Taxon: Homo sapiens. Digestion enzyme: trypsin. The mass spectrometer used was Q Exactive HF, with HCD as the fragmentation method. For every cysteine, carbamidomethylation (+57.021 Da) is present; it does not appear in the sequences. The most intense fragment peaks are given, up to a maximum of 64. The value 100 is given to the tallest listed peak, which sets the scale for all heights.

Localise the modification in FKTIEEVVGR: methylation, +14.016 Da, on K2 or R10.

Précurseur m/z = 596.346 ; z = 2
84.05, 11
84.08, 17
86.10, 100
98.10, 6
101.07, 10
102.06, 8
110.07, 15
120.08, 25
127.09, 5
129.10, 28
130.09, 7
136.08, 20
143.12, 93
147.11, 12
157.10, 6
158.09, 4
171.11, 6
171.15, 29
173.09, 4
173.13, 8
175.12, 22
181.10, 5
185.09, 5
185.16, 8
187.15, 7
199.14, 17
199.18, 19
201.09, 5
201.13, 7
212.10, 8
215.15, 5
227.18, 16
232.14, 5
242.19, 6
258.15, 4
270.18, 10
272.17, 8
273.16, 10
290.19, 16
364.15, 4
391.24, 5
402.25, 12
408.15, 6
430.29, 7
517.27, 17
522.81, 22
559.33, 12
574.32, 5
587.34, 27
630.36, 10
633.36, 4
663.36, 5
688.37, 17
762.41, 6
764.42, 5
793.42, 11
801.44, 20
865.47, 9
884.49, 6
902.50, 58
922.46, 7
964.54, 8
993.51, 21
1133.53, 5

It is on K2, making the peptide FK[+14.0157]TIEEVVGR. The modification must be on K2, not on R10, to fit y(1) at 175.12, y(7) at 801.44 and y(8) at 902.50.

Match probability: 90%
Fragment assignments: imm(L/I) = 86.10 | y(8) = 902.50 | p-H2O²⁺ = 587.34 | imm(F) = 120.08 | y(1) = 175.12 | y(9)²⁺ = 522.81 | y(7) = 801.44 | y(6) = 688.37 | b(2) = 290.19 | y(5) = 559.33 | imm(E-H2O) = 84.05 | b(2)-NH3 = 273.16 | imm(E) = 102.06 | b(6) = 762.41 | y(8)-H2O = 884.49 | b(3) = 391.24 | y(2) = 232.14 | b(5) = 633.36 | y(1)-NH3 = 158.09